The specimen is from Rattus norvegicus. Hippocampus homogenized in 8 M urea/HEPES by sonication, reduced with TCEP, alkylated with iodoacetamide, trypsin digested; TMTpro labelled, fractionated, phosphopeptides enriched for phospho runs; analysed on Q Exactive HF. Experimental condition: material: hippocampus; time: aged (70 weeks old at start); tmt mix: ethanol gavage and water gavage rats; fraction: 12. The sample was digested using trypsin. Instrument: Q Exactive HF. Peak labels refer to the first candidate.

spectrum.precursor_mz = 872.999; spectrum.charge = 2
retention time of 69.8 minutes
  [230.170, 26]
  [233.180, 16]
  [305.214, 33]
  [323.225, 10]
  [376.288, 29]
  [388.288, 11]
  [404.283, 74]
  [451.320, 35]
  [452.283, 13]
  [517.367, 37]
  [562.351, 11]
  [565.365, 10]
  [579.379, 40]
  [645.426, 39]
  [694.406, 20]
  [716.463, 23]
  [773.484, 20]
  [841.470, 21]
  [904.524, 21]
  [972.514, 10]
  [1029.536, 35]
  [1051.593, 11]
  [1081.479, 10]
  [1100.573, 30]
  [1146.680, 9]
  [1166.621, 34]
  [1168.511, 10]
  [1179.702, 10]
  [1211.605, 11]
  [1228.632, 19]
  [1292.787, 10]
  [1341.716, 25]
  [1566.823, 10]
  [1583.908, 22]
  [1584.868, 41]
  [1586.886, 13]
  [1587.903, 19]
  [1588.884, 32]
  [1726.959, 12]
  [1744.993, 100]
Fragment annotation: 305.21 is tag ion | 376.29 is a_1+ | 404.28 is b_1+ | 451.32 is y_1+ | 517.37 is b_2+ | 562.35 is y_2-NH3+ | 579.38 is y_2+ | 645.43 is b_3+ | 694.41 is y_3+ | 716.46 is b_4+ | 773.48 is b_5+ | 841.47 is y_4+ | 904.52 is b_6+ | 972.51 is y_5+ | 1029.54 is y_6+ | 1051.59 is b_7+ | 1100.57 is y_7+ | 1166.62 is b_8+ | 1211.61 is y_8-NH3+ | 1228.63 is y_8+ | 1341.72 is y_9+ | 1744.99 is parent+
Ranking:
1. (+304.21)-VIQAGMFDQK(+304.21) 99%
Chemical formula: C66[13C]14H131N15[15N]4O21S | Monoisotopic mass: 1743.9839 Da | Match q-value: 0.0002